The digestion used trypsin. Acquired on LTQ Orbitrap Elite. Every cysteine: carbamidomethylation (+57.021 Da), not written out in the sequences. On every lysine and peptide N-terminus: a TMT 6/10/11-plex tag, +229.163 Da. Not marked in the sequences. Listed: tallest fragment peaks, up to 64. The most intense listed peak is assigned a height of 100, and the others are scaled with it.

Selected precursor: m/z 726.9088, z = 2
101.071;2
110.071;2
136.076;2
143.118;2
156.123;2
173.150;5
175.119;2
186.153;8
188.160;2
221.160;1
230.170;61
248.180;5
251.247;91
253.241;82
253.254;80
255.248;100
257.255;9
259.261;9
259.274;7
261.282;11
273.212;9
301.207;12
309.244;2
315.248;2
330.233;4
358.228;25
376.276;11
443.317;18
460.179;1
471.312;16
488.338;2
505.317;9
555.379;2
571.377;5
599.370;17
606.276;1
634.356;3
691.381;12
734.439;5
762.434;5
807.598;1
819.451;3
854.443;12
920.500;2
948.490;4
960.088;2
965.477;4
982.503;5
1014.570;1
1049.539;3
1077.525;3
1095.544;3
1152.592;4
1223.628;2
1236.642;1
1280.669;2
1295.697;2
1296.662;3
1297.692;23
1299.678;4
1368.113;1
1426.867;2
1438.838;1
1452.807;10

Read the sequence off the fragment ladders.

The 2+ precursor at m/z 726.9088 corresponds to a neutral mass of 1451.803 Da.

We read the y series from the C-terminus, starting from water plus a proton (19.018):
y1 376.276: +357.258 = K(+229.16)
y2 505.317: +129.041 = E
y3 634.356: +129.039 = E
y4 691.381: +57.025 = G
y5 854.443: +163.062 = Y
y6 982.503: +128.060 = Q
From the last y ion to the whole peptide (MH+): 470.31 = a gap that fits L/I + Q, after taking off the terminal +229.16 (order open)

Series: b; read from: N-terminus; start: a proton (1.007):
b1 301.207: +300.200 = A with the terminal +229.16
b2 358.228: +57.021 = G
b3 471.312: +113.084 = L/I
b4 599.370: +128.058 = Q
b5 762.434: +163.064 = Y
b6 819.451: +57.017 = G
b7 948.490: +129.039 = E
Last b ion to MH+ minus water: 486.31 = a gap that fits E + K(+229.16) (order open)

Peptide: AGLQYGEEK | calculated mass: 1451.803 Da. Caveat: nothing in these steps tells L from I.

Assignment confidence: 99%
Assigned peaks: 376.276 is y1+; 505.317 is y2+; 634.356 is y3+; 691.381 is y4+; 854.443 is y5+; 982.503 is y6+; 301.207 is b1+; 358.228 is b2+; 471.312 is b3+; 599.370 is b4+; 762.434 is b5+; 819.451 is b6+; 948.490 is b7+; 965.477 is y6-NH3+; 273.212 is a1+; 330.233 is a2+; 443.317 is a3+; 571.377 is a4+; 734.439 is a5+; 920.500 is a7+; 1452.807 is prec+; 101.071 is imm(Q); 136.076 is imm(Y); 230.170 is intact tag